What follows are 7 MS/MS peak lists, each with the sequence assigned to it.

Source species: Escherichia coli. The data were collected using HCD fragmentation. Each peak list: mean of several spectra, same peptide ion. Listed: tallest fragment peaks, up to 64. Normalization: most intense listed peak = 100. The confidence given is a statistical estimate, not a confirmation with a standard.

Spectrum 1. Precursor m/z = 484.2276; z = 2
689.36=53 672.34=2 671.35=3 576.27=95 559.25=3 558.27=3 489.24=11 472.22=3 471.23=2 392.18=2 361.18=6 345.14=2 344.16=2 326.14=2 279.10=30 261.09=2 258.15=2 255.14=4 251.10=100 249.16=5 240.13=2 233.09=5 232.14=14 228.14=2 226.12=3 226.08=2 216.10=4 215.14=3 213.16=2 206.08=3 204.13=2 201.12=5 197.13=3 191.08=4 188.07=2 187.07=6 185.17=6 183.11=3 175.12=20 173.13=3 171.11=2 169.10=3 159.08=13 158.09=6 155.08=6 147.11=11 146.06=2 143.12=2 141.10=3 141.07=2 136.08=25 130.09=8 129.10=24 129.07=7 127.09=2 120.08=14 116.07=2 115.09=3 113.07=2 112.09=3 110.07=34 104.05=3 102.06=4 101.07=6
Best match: DYISQEGR, 99%
Molecular formula: C40H62N12O16; Bond coverage: 6 of 7; Order taken from the database: D1-Y2
Peaks accounted for:
689.36=53 [y6] 672.34=2 [?] 671.35=3 [y6-H2O] 576.27=95 [y5] 559.25=3 [y5-NH3] 558.27=3 [y5-H2O] 489.24=11 [y4] 472.22=3 [y4-NH3] 471.23=2 [y4-H2O] 392.18=2 [b3] 361.18=6 [y3] 345.14=2 [internal-SQE] 344.16=2 [y3-NH3] 326.14=2 [?] 279.10=30 [b2] 261.09=2 [b2-H2O] 258.15=2 [?] 255.14=4 [?] 251.10=100 [a2] 249.16=5 [?] 240.13=2 [?] 233.09=5 [?] 232.14=14 [y2] 228.14=2 [?] 226.12=3 [?] 226.08=2 [?] 216.10=4 [internal-SQ] 215.14=3 [?] 213.16=2 [?] 206.08=3 [?] 204.13=2 [?] 201.12=5 [internal-IS] 197.13=3 [?] 191.08=4 [?] 188.07=2 [internal-EG isotope] 187.07=6 [internal-EG] 185.17=6 [?] 183.11=3 [internal-IS-H2O] 175.12=20 [y1] 173.13=3 [internal-IS-CO] 171.11=2 [?] 169.10=3 [?] 159.08=13 [internal-EG-CO] 158.09=6 [y1-NH3] 155.08=6 [?] 147.11=11 [?] 146.06=2 [?] 143.12=2 [?] 141.10=3 [?] 141.07=2 [?] 136.08=25 [immonium Y] 130.09=8 [?] 129.10=24 [?] 129.07=7 [?] 127.09=2 [?] 120.08=14 [?] 116.07=2 [?] 115.09=3 [?] 113.07=2 [?] 112.09=3 [immonium R-NH3] 110.07=34 [?] 104.05=3 [?] 102.06=4 [immonium E] 101.07=6 [immonium Q]

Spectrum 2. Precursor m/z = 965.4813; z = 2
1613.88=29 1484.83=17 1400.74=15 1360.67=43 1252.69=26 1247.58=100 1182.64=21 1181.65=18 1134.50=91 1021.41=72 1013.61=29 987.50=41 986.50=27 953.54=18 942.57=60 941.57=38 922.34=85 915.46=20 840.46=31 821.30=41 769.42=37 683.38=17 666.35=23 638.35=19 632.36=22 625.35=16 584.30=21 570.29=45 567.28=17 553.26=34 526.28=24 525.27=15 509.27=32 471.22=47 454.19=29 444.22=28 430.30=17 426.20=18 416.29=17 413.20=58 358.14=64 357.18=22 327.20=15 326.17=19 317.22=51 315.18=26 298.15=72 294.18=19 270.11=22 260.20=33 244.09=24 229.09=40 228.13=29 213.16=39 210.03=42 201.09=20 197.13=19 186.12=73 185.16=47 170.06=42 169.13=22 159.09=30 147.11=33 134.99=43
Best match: EASAGN(+0.98)FADLLAHSDGLIK, 90%
Molecular formula: C84H132N22O30; Bond coverage: 10 of 18; Order taken from the database: E1-A2, S3-F7, D9-L10, S14-D15, G16-L17
Peaks accounted for:
1613.88=29 [?] 1484.83=17 [?] 1400.74=15 [?] 1360.67=43 [?] 1252.69=26 [y12] 1247.58=100 [?] 1182.64=21 [y11 isotope] 1181.65=18 [y11] 1134.50=91 [?] 1021.41=72 [?] 1013.61=29 [?] 987.50=41 [?] 986.50=27 [?] 953.54=18 [y9] 942.57=60 [?] 941.57=38 [?] 922.34=85 [?] 915.46=20 [?] 840.46=31 [y8] 821.30=41 [?] 769.42=37 [y7] 683.38=17 [?] 666.35=23 [?] 638.35=19 [?] 632.36=22 [y6] 625.35=16 [?] 584.30=21 [?] 570.29=45 [?] 567.28=17 [?] 553.26=34 [?] 526.28=24 [?] 525.27=15 [?] 509.27=32 [?] 471.22=47 [?] 454.19=29 [?] 444.22=28 [?] 430.30=17 [y4] 426.20=18 [?] 416.29=17 [?] 413.20=58 [?] 358.14=64 [?] 357.18=22 [?] 327.20=15 [?] 326.17=19 [?] 317.22=51 [?] 315.18=26 [?] 298.15=72 [?] 294.18=19 [?] 270.11=22 [b3-H2O] 260.20=33 [y2] 244.09=24 [?] 229.09=40 [?] 228.13=29 [?] 213.16=39 [?] 210.03=42 [?] 201.09=20 [b2] 197.13=19 [?] 186.12=73 [?] 185.16=47 [?] 170.06=42 [?] 169.13=22 [?] 159.09=30 [?] 147.11=33 [y1] 134.99=43 [?]

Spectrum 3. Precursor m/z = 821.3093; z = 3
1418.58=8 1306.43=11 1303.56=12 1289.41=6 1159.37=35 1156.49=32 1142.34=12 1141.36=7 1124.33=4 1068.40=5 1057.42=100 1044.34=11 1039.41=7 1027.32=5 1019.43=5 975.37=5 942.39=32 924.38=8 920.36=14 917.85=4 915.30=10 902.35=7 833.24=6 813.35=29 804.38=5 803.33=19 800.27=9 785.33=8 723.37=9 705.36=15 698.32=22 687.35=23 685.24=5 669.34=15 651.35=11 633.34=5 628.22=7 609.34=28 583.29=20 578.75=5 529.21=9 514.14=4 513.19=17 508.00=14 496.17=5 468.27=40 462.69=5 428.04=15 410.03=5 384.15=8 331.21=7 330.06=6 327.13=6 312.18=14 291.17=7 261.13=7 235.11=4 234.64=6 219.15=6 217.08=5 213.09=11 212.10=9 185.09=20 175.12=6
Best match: DPNGEDGDDEDFVDEDDDGVRH, 95%
Molecular formula: C97H136N28O48; Bond coverage: 18 of 21; Order taken from the database: D1-P2, G19-V20, R21-H22
Peaks accounted for:
1418.58=8 [y12] 1306.43=11 [b12] 1303.56=12 [y11] 1289.41=6 [b12-NH3] 1159.37=35 [b11] 1156.49=32 [y10] 1142.34=12 [b11-NH3] 1141.36=7 [b11-H2O] 1124.33=4 [?] 1068.40=5 [y19²⁺] 1057.42=100 [y9] 1044.34=11 [b10] 1039.41=7 [y9-H2O] 1027.32=5 [b10-NH3] 1019.43=5 [?] 975.37=5 [y17²⁺] 942.39=32 [y8] 924.38=8 [y8-H2O] 920.36=14 [?] 917.85=4 [y16²⁺] 915.30=10 [b9] 902.35=7 [?] 833.24=6 [?] 813.35=29 [y7] 804.38=5 [?] 803.33=19 [?] 800.27=9 [b8] 785.33=8 [?] 723.37=9 [?] 705.36=15 [?] 698.32=22 [y6] 687.35=23 [?] 685.24=5 [b7] 669.34=15 [?] 651.35=11 [?] 633.34=5 [?] 628.22=7 [b6] 609.34=28 [?] 583.29=20 [y5] 578.75=5 [y10²⁺] 529.21=9 [y9²⁺] 514.14=4 [?] 513.19=17 [b5] 508.00=14 [?] 496.17=5 [b5-NH3] 468.27=40 [y4] 462.69=5 [y8-H2O²⁺] 428.04=15 [?] 410.03=5 [?] 384.15=8 [b4] 331.21=7 [?] 330.06=6 [?] 327.13=6 [b3] 312.18=14 [y2] 291.17=7 [?] 261.13=7 [?] 235.11=4 [?] 234.64=6 [y4²⁺] 219.15=6 [?] 217.08=5 [?] 213.09=11 [b2] 212.10=9 [internal-PN] 185.09=20 [a2] 175.12=6 [?]

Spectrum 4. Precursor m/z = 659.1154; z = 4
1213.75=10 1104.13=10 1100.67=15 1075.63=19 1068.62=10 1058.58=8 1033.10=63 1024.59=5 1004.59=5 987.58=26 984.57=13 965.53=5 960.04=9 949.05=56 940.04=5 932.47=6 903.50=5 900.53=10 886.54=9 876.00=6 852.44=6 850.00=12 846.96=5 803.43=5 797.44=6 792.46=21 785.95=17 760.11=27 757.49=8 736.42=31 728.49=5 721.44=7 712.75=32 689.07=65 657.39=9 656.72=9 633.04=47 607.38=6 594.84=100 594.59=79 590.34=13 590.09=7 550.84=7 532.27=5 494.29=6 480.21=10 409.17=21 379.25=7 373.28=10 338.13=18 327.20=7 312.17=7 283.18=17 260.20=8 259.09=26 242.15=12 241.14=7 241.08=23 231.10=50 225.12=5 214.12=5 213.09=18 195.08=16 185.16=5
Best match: EEPAAAPAPTKEEVLLTEIRDLLK, 99%
Molecular formula: C117H197N29O39; Bond coverage: 18 of 23; Order taken from the database: E13-V14, I19-D21, L23-K24
Peaks accounted for:
1213.75=10 [y10] 1104.13=10 [y20²⁺] 1100.67=15 [y9] 1075.63=19 [?] 1068.62=10 [y19²⁺] 1058.58=8 [?] 1033.10=63 [y18²⁺] 1024.59=5 [y18-NH3²⁺] 1004.59=5 [?] 987.58=26 [y8] 984.57=13 [y17²⁺] 965.53=5 [?] 960.04=9 [?] 949.05=56 [y16²⁺] 940.04=5 [y16-H2O²⁺] 932.47=6 [?] 903.50=5 [?] 900.53=10 [y15²⁺] 886.54=9 [y7] 876.00=6 [?] 852.44=6 [?] 850.00=12 [y14²⁺] 846.96=5 [?] 803.43=5 [?] 797.44=6 [?] 792.46=21 [y22³⁺] 785.95=17 [y13²⁺] 760.11=27 [y21³⁺] 757.49=8 [y6] 736.42=31 [y20³⁺] 728.49=5 [?] 721.44=7 [y12²⁺] 712.75=32 [y19³⁺] 689.07=65 [y18³⁺] 657.39=9 [?] 656.72=9 [y17³⁺] 633.04=47 [y16³⁺] 607.38=6 [y10²⁺] 594.84=100 [y22⁴⁺ isotope] 594.59=79 [y22⁴⁺] 590.34=13 [?] 590.09=7 [?] 550.84=7 [y9²⁺] 532.27=5 [b11²⁺] 494.29=6 [y8²⁺] 480.21=10 [b5-H2O] 409.17=21 [b4-H2O] 379.25=7 [y6²⁺] 373.28=10 [y3] 338.13=18 [b3-H2O] 327.20=7 [internal-PTK] 312.17=7 [?] 283.18=17 [?] 260.20=8 [y2] 259.09=26 [b2] 242.15=12 [?] 241.14=7 [?] 241.08=23 [b2-H2O] 231.10=50 [a2] 225.12=5 [?] 214.12=5 [internal-AAA] 213.09=18 [?] 195.08=16 [?] 185.16=5 [?]

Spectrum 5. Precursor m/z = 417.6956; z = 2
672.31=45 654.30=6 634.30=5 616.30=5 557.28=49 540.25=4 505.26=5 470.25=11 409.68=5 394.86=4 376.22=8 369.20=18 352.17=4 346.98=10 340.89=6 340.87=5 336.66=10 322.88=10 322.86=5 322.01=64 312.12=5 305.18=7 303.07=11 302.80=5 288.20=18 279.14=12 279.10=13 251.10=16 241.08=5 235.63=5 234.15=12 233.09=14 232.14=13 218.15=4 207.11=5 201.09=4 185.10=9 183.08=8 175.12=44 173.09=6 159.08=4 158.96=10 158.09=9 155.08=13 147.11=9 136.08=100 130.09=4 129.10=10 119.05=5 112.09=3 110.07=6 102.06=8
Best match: EAEEAASK, 90%
Molecular formula: C33H55N9O16; Bond coverage: 6 of 7; Order taken from the database: E1-A2
Peaks accounted for:
672.31=45 [?] 654.30=6 [?] 634.30=5 [y6] 616.30=5 [y6-H2O] 557.28=49 [?] 540.25=4 [?] 505.26=5 [y5] 470.25=11 [?] 409.68=5 [?] 394.86=4 [?] 376.22=8 [y4] 369.20=18 [?] 352.17=4 [?] 346.98=10 [?] 340.89=6 [?] 340.87=5 [?] 336.66=10 [?] 322.88=10 [?] 322.86=5 [?] 322.01=64 [?] 312.12=5 [b3-H2O] 305.18=7 [y3] 303.07=11 [?] 302.80=5 [?] 288.20=18 [?] 279.14=12 [?] 279.10=13 [?] 251.10=16 [?] 241.08=5 [?] 235.63=5 [?] 234.15=12 [y2] 233.09=14 [?] 232.14=13 [?] 218.15=4 [?] 207.11=5 [?] 201.09=4 [b2] 185.10=9 [?] 183.08=8 [b2-H2O] 175.12=44 [?] 173.09=6 [a2] 159.08=4 [?] 158.96=10 [?] 158.09=9 [?] 155.08=13 [?] 147.11=9 [y1] 136.08=100 [?] 130.09=4 [y1-NH3] 129.10=10 [y1-H2O] 119.05=5 [?] 112.09=3 [?] 110.07=6 [?] 102.06=8 [a1]

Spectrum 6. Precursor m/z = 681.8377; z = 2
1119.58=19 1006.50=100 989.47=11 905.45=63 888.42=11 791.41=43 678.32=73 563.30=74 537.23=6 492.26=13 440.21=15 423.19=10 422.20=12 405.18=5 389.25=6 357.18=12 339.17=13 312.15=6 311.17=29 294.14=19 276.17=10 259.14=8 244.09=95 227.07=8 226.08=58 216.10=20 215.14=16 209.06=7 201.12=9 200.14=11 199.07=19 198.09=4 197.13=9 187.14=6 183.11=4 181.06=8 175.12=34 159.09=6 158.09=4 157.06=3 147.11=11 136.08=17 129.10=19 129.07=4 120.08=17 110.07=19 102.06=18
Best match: ENITNLDACITR, 99%
Molecular formula: C55H95N17O21S; Bond coverage: 10 of 11; Order taken from the database: E1-N2
Peaks accounted for:
1119.58=19 [y10] 1006.50=100 [y9] 989.47=11 [y9-NH3] 905.45=63 [y8] 888.42=11 [y8-NH3] 791.41=43 [y7] 678.32=73 [y6] 563.30=74 [y5] 537.23=6 [?] 492.26=13 [y4] 440.21=15 [b4-H2O] 423.19=10 [?] 422.20=12 [?] 405.18=5 [?] 389.25=6 [y3] 357.18=12 [b3] 339.17=13 [b3-H2O] 312.15=6 [?] 311.17=29 [?] 294.14=19 [?] 276.17=10 [y2] 259.14=8 [y2-NH3] 244.09=95 [b2] 227.07=8 [b2-NH3] 226.08=58 [b2-H2O] 216.10=20 [a2] 215.14=16 [internal-IT] 209.06=7 [?] 201.12=9 [?] 200.14=11 [?] 199.07=19 [?] 198.09=4 [?] 197.13=9 [internal-IT-H2O] 187.14=6 [internal-IT-CO] 183.11=4 [?] 181.06=8 [?] 175.12=34 [y1] 159.09=6 [?] 158.09=4 [y1-NH3] 157.06=3 [?] 147.11=11 [?] 136.08=17 [?] 129.10=19 [?] 129.07=4 [?] 120.08=17 [?] 110.07=19 [?] 102.06=18 [a1]

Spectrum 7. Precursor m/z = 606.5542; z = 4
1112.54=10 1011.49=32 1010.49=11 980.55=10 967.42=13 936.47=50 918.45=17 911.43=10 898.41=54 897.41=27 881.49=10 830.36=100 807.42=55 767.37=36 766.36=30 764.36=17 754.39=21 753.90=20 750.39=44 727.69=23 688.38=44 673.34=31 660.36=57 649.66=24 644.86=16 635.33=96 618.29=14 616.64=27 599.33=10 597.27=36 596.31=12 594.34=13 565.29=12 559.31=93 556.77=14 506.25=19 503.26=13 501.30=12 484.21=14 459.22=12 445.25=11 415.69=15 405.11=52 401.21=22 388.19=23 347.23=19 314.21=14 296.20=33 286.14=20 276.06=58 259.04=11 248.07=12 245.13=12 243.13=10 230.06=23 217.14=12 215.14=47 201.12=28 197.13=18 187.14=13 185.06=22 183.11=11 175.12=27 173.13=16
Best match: ELYAVANREPVTIHPDDAQER, 90%
Molecular formula: C104H163N31O36; Bond coverage: 9 of 20; Order taken from the database: E1-L2, A6-I13, P15-D16, A18-E20
Peaks accounted for:
1112.54=10 [?] 1011.49=32 [?] 1010.49=11 [?] 980.55=10 [?] 967.42=13 [y8] 936.47=50 [?] 918.45=17 [?] 911.43=10 [?] 898.41=54 [?] 897.41=27 [?] 881.49=10 [?] 830.36=100 [y7] 807.42=55 [?] 767.37=36 [?] 766.36=30 [?] 764.36=17 [?] 754.39=21 [?] 753.90=20 [?] 750.39=44 [?] 727.69=23 [y19³⁺] 688.38=44 [?] 673.34=31 [y18³⁺] 660.36=57 [?] 649.66=24 [y17³⁺] 644.86=16 [?] 635.33=96 [?] 618.29=14 [y5] 616.64=27 [y16³⁺] 599.33=10 [?] 597.27=36 [?] 596.31=12 [?] 594.34=13 [?] 565.29=12 [?] 559.31=93 [?] 556.77=14 [?] 506.25=19 [?] 503.26=13 [y4] 501.30=12 [?] 484.21=14 [y8²⁺] 459.22=12 [b4-H2O] 445.25=11 [?] 415.69=15 [y7²⁺] 405.11=52 [?] 401.21=22 [?] 388.19=23 [b3-H2O] 347.23=19 [?] 314.21=14 [internal-VTI] 296.20=33 [internal-VTI-H2O] 286.14=20 [?] 276.06=58 [?] 259.04=11 [?] 248.07=12 [?] 245.13=12 [?] 243.13=10 [b2] 230.06=23 [?] 217.14=12 [?] 215.14=47 [a2] 201.12=28 [?] 197.13=18 [?] 187.14=13 [?] 185.06=22 [?] 183.11=11 [?] 175.12=27 [y1] 173.13=16 [?]